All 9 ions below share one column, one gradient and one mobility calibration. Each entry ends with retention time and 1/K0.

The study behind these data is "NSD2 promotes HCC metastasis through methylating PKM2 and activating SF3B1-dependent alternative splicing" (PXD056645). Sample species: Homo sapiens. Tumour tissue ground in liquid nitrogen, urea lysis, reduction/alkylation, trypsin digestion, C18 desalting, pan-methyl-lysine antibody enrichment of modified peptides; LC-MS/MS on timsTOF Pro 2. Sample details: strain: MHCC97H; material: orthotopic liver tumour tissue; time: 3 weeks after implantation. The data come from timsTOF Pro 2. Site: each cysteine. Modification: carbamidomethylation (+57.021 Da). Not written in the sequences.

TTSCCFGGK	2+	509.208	10.1	0.819
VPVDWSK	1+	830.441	20.7	1.306
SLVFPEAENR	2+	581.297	31.2	0.885
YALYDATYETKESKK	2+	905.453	20.1	1.183
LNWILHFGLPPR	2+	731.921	53.5	1.068
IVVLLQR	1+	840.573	32.7	1.318
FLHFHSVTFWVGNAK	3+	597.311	44.2	0.820
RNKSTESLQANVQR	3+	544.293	9.1	0.798
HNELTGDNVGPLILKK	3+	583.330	31.8	0.870